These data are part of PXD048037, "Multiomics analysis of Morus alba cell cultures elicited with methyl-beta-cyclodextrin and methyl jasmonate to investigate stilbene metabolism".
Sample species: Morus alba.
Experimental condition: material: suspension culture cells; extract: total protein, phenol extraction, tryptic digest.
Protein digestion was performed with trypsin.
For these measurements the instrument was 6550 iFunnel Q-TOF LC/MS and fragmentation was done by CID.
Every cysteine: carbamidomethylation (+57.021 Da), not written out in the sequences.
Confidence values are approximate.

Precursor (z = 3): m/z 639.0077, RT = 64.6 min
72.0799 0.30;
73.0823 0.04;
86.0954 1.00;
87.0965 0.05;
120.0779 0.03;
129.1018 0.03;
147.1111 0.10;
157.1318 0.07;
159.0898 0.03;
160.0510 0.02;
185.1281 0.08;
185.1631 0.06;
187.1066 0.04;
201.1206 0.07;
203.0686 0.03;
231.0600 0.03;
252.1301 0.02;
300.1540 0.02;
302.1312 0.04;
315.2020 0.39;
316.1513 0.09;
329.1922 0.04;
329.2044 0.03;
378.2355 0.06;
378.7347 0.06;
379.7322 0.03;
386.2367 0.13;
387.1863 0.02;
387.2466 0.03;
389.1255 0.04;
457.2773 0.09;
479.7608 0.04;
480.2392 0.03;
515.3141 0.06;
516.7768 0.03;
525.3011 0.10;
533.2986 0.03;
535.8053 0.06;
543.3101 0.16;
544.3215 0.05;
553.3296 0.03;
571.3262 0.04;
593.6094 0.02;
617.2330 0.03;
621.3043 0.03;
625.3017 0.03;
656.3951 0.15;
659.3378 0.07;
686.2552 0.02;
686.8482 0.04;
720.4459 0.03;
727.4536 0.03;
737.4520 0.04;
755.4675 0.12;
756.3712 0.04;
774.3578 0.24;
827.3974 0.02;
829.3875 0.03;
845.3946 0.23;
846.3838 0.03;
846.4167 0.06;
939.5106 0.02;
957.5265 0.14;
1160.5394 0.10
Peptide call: no peptide assigned
Observed mass: 1914.001 Da